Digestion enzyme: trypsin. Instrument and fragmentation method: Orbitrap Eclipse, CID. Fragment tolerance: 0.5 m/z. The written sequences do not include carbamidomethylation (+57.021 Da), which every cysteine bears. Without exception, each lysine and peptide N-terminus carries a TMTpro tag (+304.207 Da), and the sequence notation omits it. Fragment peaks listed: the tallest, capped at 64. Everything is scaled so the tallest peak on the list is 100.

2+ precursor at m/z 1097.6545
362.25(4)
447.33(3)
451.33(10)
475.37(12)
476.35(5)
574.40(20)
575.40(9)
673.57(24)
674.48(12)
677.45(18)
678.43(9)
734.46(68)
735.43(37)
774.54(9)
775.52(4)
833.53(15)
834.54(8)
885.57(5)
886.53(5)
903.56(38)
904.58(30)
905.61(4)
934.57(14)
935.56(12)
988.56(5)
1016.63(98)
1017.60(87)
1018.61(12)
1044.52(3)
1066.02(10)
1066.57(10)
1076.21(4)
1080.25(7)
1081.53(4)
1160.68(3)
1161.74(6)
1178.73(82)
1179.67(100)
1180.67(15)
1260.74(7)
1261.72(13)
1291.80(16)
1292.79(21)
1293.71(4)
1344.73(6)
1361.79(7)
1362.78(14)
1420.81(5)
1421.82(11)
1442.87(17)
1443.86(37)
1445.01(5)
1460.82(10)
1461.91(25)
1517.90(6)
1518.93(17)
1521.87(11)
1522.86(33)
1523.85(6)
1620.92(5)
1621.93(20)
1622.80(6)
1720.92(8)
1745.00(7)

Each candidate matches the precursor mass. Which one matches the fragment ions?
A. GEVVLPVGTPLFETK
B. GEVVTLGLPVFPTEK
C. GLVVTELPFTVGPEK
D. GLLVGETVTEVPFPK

Final answer: C, GLVVTELPFTVGPEK.

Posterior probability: 0.99
Interpreted peaks:
b1	362.25
a2	447.33
y1	451.33
b2	475.37
b3	574.40
b3 M+1	575.40
b4	673.57
b4 M+1	674.48
y3	677.45
y3 M+1	678.43
y4	734.46
y4 M+1	735.43
b5	774.54
b5 M+1	775.52
y5	833.53
y5 M+1	834.54
b6-H2O	885.57
b6	903.56
y6	934.57
a7	988.56
b7	1016.63
y7	1081.53
y8-H2O	1160.68
y8-NH3	1161.74
y8	1178.73
b9	1260.74
y9	1291.80
b10	1361.79
y10	1420.81
b11-H2O	1442.87
b11	1460.82
b12	1517.90
y11	1521.87
y12	1620.92